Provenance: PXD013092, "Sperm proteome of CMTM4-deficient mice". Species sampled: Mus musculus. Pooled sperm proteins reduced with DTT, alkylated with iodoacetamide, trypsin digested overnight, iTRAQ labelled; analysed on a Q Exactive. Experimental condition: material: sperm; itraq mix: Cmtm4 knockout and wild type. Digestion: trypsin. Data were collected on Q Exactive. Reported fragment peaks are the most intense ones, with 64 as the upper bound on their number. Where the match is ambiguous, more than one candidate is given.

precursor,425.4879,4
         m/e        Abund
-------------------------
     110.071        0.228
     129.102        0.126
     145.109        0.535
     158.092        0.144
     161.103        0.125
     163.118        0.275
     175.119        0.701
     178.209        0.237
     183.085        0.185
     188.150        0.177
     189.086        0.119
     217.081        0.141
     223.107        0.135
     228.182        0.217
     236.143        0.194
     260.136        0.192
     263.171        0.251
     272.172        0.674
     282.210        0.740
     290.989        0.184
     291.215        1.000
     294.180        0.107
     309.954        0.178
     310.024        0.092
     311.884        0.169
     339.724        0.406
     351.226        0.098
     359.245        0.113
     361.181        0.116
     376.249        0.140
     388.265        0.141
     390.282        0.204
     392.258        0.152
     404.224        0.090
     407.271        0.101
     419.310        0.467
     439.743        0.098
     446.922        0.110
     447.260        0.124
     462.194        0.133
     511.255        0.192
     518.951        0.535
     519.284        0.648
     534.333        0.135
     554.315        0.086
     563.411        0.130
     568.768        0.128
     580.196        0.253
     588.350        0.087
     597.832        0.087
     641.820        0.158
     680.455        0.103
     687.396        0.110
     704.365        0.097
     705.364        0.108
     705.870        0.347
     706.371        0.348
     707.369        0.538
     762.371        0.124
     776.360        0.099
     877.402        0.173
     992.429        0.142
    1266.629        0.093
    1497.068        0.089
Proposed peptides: {"(+144.10)-SESGK(+144.10)EDDK(+144.10)K(+144.10)": "90%"}
Mods: an iTRAQ 4-plex tag on the N-terminus, an iTRAQ 4-plex tag on K5, an iTRAQ 4-plex tag on K9 and an iTRAQ 4-plex tag on K10; Calculated mass: 1697.9283 Da; Matched intensity: 24%; Bonds covered: 4 of 9; Order taken from the database: S1-E2, S3-D7
Ions assigned: 145.109 whole tag, 282.210 y2^2+, 291.215 y1, 339.724 y3^2+, 361.181 b2, 446.922 y8^3+, 447.260 y8^3+ M+1, 511.255 b7^2+, 563.411 y2, 568.768 b8^2+